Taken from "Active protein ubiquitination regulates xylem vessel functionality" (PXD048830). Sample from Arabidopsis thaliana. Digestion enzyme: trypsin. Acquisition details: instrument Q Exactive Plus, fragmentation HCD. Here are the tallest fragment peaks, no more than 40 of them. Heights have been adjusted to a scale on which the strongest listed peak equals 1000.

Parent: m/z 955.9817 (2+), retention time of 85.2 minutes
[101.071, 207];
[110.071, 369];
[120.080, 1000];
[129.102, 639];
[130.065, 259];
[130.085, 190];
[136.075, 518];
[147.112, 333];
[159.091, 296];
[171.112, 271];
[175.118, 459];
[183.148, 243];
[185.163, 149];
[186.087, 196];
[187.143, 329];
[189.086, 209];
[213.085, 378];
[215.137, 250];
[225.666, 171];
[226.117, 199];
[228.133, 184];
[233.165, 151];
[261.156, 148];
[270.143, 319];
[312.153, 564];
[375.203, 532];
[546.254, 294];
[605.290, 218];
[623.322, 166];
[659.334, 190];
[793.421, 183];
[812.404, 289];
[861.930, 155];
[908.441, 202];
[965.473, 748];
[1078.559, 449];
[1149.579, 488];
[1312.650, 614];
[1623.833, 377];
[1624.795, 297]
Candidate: TSVPDVYALGDVATFPMK (0.99)
Molecular formula: C87H135N19O27S
Calculated monoisotopic mass: 1909.9496 Da
Matched intensity: 69%
Backbone bonds with an ion: 11 of 17
Protein match: Monodehydroascorbate reductase 3 (MDAR3, Q9SR59)
Protein's organism: Arabidopsis thaliana
Order taken from the database: T1-S2, P4-V6, V12-A13, T14-F15, P16-M17
Peak annotations:
y1	147.112
y3	375.203
y5	623.322
y7	793.421
y8	908.441
y9	965.473
y10	1078.559
y11	1149.579
y12	1312.650
y15	1623.833
y15^2+	812.404
y16^2+	861.930
b2	189.086
y1-H2O	129.102
y1-NH3	130.085
b3-H2O	270.143
internal-LG	171.112
internal-PD	213.085
internal-VPD	312.153
internal-PDVYA	546.254
internal-PDVYAL	659.334
imm F	120.080
imm Y	136.075